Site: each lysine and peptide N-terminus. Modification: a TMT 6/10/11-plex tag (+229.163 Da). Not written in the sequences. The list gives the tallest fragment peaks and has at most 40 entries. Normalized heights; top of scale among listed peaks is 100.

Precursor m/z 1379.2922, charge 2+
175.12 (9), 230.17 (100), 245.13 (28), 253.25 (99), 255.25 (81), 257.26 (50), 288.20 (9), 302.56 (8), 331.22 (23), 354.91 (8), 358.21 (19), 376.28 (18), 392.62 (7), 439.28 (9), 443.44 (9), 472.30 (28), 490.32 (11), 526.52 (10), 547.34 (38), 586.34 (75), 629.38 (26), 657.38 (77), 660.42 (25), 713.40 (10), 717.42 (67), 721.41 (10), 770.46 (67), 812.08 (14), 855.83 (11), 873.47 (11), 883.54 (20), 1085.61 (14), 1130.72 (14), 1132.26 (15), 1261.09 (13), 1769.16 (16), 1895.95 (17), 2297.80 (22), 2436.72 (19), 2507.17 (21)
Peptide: ELNALLSDGSLADVPFLILGNK
Est. probability: 99%
Error: -1.1 ppm
Intensity explained: 49%
Bonds covered: 11 of 21
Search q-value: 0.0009
From protein: small monomeric GTPase (KIW84_040889, A0A9D4X8R2)
Neutral mass: 2756.570 Da
Marked peaks:
- cleaved tag, 230.17
- a1, 331.22
- int(PFL), 358.21
- y1, 376.28
- b2, 472.30
- y2, 490.32
- y3, 547.34
- b3, 586.34
- a4, 629.38
- b4, 657.38
- y4, 660.42
- b5, 770.46
- b6, 883.54
- b8, 1085.61
- y8, 1130.72

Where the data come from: In terms of species, the sample is from Lathyrus oleraceus subsp. oleraceus. Recorded for this sample: material: seed protein isolate. The enzyme used for digestion was trypsin. The experiment used Q Exactive as its mass spectrometer.